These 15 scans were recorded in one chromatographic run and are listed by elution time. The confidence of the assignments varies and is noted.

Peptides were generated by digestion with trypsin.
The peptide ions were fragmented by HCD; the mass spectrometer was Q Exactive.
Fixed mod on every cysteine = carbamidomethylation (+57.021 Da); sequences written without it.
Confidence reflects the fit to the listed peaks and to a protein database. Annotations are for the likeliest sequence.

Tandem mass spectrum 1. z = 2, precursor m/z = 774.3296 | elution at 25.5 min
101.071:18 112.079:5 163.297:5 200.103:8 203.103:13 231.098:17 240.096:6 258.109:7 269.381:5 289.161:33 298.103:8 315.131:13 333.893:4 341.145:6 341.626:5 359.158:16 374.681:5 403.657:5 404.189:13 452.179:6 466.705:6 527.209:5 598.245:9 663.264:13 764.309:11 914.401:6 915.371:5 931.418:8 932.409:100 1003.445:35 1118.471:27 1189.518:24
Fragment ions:
ion	m/z
y2 +NR	289.161
y3 +N(deam)	404.189
y6 +SGD	663.264
y7 +T	764.309
y9 +PA	932.409
y9^2	466.705
y10 +A	1003.445
y11 +D	1118.471
y12 +A	1189.518
b2 +TE	231.098
b3 +Q	359.158
y9-18	914.401
y9-17	915.371
b3-18	341.145
b5-18	527.209
b6-18	598.245
a2	203.103
int QA	200.103
int EQ-18	240.096
int EQ	258.109
int QAD	315.131
Imm-Q	101.071
Proposed peptides:
* TEQADAPATSGDN(deam)NR - strong
Modified residues: deamidation on N13
Formula: C59H94N20O29
Share of listed intensity explained: 87%

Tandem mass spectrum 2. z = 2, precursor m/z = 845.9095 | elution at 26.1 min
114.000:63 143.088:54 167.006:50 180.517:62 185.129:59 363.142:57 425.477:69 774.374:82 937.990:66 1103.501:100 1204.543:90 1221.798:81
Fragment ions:
ion	m/z
y8	774.374
y11 +NNT	1103.501
y12 +T	1204.543
b2 +LA	185.129
Proposed peptides:
* LASTNTNNTGANTNAAR - strong
Modified residues: none
Formula: C65H111N25O28
Share of listed intensity explained: 40%

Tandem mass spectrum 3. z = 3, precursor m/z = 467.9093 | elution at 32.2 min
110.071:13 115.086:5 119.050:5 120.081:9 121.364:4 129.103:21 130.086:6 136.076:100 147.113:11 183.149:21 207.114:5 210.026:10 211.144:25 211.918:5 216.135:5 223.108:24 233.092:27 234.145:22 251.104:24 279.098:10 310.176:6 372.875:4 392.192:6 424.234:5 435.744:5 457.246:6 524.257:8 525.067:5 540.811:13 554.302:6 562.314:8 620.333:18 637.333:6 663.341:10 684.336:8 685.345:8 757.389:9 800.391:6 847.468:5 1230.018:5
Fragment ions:
ion	m/z
y1 +K	147.113
y2 +S	234.145
y6	663.341
y8^2 +LH	457.246
y10^2 +PL	562.314
b2 +YD	279.098
y1-18	129.103
y1-17	130.086
y2-18	216.135
y7-17^2	392.192
a2	251.104
int PL-28	183.149
int PL	211.144
Imm-H	110.071
Imm-Y	136.076
Proposed peptides:
* YDPLLHGNTR(cit)SK - very strong
Modified residues: citrullination on R10
Formula: C61H96N18O20
Share of listed intensity explained: 58%

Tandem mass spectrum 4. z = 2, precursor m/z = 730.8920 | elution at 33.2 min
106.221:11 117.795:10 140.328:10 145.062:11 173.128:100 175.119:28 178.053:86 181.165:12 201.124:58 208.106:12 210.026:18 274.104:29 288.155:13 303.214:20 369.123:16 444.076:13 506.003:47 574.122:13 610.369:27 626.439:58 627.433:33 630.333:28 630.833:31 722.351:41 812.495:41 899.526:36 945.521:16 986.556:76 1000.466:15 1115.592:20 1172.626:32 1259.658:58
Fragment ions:
ion	m/z
y1 +R	175.119
y2 +K	303.214
y5 +PLI	626.439
y7 +GE	812.495
y8 +S	899.526
y9 +S	986.556
y10 +E	1115.592
y11 +G	1172.626
y12 +S	1259.658
y12^2	630.333
b2 +SL	201.124
b3 +S	288.155
a2	173.128
int SG	145.062
int SGE	274.104
y12^2 13C	630.833
Proposed peptides:
* SLSGESSGEPLIKR with an M+1 precursor - very strong
Modified residues: none
Formula: C61H106N18O23
Share of listed intensity explained: 63%

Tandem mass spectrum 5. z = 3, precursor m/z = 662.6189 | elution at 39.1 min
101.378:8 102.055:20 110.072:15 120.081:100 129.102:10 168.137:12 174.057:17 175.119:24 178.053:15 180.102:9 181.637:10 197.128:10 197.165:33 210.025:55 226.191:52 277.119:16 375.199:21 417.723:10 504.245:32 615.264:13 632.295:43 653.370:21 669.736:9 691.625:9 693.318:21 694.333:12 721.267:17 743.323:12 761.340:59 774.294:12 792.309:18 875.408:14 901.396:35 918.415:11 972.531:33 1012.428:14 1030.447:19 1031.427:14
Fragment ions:
ion	m/z
y1 +R	175.119
y3 +AE	375.199
y4 +E	504.245
y7 +REQ(deam)	918.415
b6	721.267
b7 +A	792.309
y5-18	615.264
y7-17	901.396
y8-17	1030.447
b2-64	197.128
b7-18	774.294
Imm-E	102.055
Imm-F	120.081
Proposed peptides:
* IM(ox)DDTEAFEREQ(deam)EAER - weak

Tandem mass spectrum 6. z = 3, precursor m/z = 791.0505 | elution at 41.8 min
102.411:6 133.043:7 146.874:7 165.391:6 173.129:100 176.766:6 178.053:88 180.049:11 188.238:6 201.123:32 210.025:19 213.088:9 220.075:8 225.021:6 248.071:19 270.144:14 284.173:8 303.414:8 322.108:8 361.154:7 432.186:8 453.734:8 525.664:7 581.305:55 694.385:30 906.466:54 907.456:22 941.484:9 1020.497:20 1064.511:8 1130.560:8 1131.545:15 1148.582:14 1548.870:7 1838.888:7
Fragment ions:
ion	m/z
y2 +HK	284.173
y5 +PEA	581.305
y6 +L	694.385
y8 +PD	906.466
y8^2	453.734
b2 +SL	201.123
y10-18	1131.545
b3-18	270.144
a2	173.129
int N(deam)P	213.088
int SC-28	220.075
int SC	248.071
int SSM(ox)	322.108
int LSC	361.154
Imm-C(cam)	133.043
Proposed peptides:
* SLSCLASSM(ox)IRQN(deam)PDLPEAHK - moderate
* SLSCLASSM(ox)IRQ(deam)NPDLPEAHK - very weak
* SLSCLASSM(ox)IRQNPDLPEAHK with an M+1 precursor - very weak

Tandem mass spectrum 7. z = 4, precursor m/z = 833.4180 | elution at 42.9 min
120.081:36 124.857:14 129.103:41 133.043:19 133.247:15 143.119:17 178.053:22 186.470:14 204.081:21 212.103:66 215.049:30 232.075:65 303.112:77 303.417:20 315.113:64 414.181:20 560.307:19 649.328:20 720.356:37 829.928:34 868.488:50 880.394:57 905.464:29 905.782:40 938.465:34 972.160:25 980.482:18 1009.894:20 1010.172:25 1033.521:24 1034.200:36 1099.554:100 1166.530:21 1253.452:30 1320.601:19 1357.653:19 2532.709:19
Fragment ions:
ion	m/z
y5	560.307
y16^2	829.928
y22^2	1099.554
y27^2	1357.653
y27^3	905.464
y28^3 +V	938.465
y29^3 +T	972.160
y31^3 +AL	1033.521
b2 +AC	232.075
b3 +A	303.112
y1-18	129.103
b27-17^2	1320.601
a2	204.081
Imm-C(cam)	133.043
Proposed peptides:
* ACALTVAETSKPGDAQAPLKDSTGEASIANLDK with an M+1 precursor - strong
Modified residues: only the fixed ones
Formula: C139H233N39O53S
Share of listed intensity explained: 43%

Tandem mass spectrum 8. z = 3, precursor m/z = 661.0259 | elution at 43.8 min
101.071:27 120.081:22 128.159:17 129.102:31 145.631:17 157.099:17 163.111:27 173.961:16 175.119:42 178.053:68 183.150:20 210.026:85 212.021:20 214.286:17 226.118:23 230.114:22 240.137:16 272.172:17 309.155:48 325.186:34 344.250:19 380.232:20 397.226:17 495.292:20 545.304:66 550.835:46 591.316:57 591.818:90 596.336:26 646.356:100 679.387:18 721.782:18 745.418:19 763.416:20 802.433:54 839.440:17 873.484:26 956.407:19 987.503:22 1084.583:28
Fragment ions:
ion	m/z
y1 +R	175.119
y5	545.304
y6 +T	646.356
y7 +V	745.418
y8 +G	802.433
y9 +A	873.484
y10 +N	987.503
y11 +P	1084.583
y12^2 +P	591.316
b5	495.292
b6 +T	596.336
b7-18	679.387
int TGA	230.114
int PPN	309.155
int PQV	325.186
Imm-Q	101.071
y12^2 13C	591.818
Proposed peptides:
* APQVVTTTPPNAGVTGALER with an M+2 precursor - very strong
Modified residues: none
Formula: C85H143N25O29
Share of listed intensity explained: 54%

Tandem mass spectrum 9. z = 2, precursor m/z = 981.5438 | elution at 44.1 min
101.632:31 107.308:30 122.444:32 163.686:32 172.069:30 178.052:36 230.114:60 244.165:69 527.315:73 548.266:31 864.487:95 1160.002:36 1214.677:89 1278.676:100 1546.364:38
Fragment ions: no assignments
Proposed peptides: no confident match

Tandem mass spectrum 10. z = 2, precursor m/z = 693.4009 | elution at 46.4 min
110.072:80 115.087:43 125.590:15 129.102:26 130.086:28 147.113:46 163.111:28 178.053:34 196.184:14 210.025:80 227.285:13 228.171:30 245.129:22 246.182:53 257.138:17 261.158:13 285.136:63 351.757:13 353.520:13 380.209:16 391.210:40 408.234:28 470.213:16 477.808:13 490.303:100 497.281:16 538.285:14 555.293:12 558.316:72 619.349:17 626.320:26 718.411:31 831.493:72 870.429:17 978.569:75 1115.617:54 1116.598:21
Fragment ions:
ion	m/z
y1 +K	147.113
y2 +V	246.182
y4 +PF	490.303
y5 +E	619.349
y6 +V	718.411
y7 +I	831.493
y8 +F	978.569
y9 +H	1115.617
y9^2	558.316
b3 +LR(cit)H	408.234
b4 +F	555.293
b8^2	497.281
y1-18	129.102
y1-17	130.086
y2-18	228.171
b3-17	391.210
b4-17	538.285
int PF	245.129
int HF-28	257.138
int FI	261.158
int HF	285.136
Imm-H	110.072
Proposed peptides:
* LR(cit)HFIVEPFVK - strong
Modified residues: citrullination on R2
Formula: C68H104N16O15
Share of listed intensity explained: 72%

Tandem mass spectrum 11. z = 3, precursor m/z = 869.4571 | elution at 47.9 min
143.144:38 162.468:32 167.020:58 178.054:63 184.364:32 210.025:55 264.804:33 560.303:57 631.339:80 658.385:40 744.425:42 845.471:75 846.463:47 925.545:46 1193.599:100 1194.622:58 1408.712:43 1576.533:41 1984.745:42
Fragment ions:
ion	m/z
y5	560.303
y6 +A	631.339
y7 +I	744.425
y8 +T	845.471
Proposed peptides:
* LKEVGATTELRDVGYQTIAGEQVK with an M+1 precursor - weak
* LKEVGATTELRDVGYQ(deam)TIAGEQVK - very weak

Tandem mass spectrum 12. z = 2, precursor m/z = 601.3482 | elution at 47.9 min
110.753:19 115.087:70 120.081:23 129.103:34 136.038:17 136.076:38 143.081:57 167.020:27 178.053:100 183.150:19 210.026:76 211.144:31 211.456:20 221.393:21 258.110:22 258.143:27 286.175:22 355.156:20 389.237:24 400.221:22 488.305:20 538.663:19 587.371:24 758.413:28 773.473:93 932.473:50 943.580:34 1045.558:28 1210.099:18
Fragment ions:
ion	m/z
y3 +LEK	389.237
y4 +V	488.305
y5 +V	587.371
y7 +SV	773.473
y9 +GL	943.580
b2 +AA	143.081
b3 +D	258.110
y1-18	129.103
y2-18	258.143
a2	115.087
int SVV	286.175
Proposed peptides:
* AADGLSVVVLEK with an M+1 precursor - very strong
Modified residues: none
Formula: C53H93N13O18
Share of listed intensity explained: 43%

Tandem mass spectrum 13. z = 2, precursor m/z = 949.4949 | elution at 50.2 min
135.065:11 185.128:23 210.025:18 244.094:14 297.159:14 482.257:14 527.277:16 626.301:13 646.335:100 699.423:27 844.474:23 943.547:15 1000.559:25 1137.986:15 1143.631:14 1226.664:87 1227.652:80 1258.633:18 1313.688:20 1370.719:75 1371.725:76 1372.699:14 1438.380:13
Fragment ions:
ion	m/z
y6	646.335
y8 +VV	844.474
y9 +V	943.547
y10 +G	1000.559
y12 +PE	1226.664
y13 +S	1313.688
y14 +G	1370.719
b2 +AI	185.128
b5 +ENV	527.277
int EN	244.094
y14 13C	1371.725
Proposed peptides:
* AIENVGSPEGVVVPGVMSR with an M+1 precursor - strong
Modified residues: none
Formula: C81H137N23O27S
Share of listed intensity explained: 65%

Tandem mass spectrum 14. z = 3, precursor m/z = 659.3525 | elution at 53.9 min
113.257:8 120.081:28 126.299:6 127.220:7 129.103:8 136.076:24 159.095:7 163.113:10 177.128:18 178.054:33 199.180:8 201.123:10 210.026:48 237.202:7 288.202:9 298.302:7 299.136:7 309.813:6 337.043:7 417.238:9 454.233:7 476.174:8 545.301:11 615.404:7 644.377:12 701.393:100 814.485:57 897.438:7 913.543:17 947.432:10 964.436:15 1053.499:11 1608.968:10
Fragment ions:
ion	m/z
y2 +IR	288.202
y3 +E	417.238
y4 +Q	545.301
y5 +V	644.377
y6 +G	701.393
y7 +L	814.485
y8 +V	913.543
b8	964.436
Imm-Y	136.076
Proposed peptides:
* Q(deam)TLERGYDVVLGVQEIR - strong
Modified residues: deamidation on Q1
Formula: C86H142N24O29
Share of listed intensity explained: 47%

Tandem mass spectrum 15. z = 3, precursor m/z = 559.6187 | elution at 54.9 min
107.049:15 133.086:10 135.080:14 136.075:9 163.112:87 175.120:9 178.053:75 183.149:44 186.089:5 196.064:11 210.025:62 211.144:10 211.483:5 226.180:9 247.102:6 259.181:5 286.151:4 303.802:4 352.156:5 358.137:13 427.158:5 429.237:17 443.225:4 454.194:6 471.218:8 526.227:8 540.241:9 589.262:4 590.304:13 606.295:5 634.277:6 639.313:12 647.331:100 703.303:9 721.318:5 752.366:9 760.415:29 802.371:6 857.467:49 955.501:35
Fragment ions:
ion	m/z
y1 +R	175.120
y5	590.304
y6 +G	647.331
y7 +I	760.415
y8 +P	857.467
y8^2	429.237
b4	358.137
b5 +I	471.218
b6 +Y	634.277
b7 +S	721.318
y2-17	286.151
b5-17	454.194
b7-18	703.303
b8-18	802.371
a5	443.225
Imm-Y	136.075
Proposed peptides:
* N(deam)GGQIYSVPIGGMVQR - strong
Modified residues: deamidation on N1
Formula: C72H117N21O23S
Share of listed intensity explained: 39%